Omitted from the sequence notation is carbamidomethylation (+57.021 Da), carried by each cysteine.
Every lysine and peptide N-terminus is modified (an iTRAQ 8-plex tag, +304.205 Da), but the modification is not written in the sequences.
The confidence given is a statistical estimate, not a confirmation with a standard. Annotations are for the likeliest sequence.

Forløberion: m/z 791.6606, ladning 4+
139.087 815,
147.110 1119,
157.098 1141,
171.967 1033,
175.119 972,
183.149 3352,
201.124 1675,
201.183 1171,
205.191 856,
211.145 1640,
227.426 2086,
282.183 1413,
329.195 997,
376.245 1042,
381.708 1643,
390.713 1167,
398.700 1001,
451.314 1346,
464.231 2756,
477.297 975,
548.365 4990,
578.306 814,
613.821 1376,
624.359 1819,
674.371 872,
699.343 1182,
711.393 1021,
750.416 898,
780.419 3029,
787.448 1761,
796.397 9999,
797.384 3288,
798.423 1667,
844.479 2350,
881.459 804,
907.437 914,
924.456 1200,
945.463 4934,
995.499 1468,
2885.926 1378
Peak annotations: {"internal GV": 157.098, "y1": 175.119, "internal PL-CO": 183.149, "internal SI": 201.124, "internal PL": 211.145, "internal PLA": 282.183, "y3": 329.195, "b1": 376.245, "y8^2": 398.700, "b2": 477.297, "b3": 624.359, "y7": 699.343, "b4": 711.393, "b5-H2O": 780.419, "y8": 796.397, "b5": 798.423, "y18-H2O^2": 881.459, "y9-NH3": 907.437, "y9": 924.456, "b6": 945.463, "y10": 995.499}
Match: ATFSSM[Oxidation]PLAASISGVSLEVAQPGPSEGPR
Match confidence: 0.90
Molecular formula: C130[13C]7H223N36[15N]O46S; Monoisotopic mass: 3162.6174 Da; Mass error: -1.3 ppm; Share of listed intensity explained: 57%; Bond coverage: 12 of 28; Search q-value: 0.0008; Residues whose order the peaks leave open: P7-V19, G23-E26, G27-P28

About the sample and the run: The sample originates from Capra hircus. Experimental condition: strain: Anhui white goat; material: ovary; itraq mix: prepubertal and pubertal ovaries. The digestion used trypsin. Instrument = Q Exactive HF.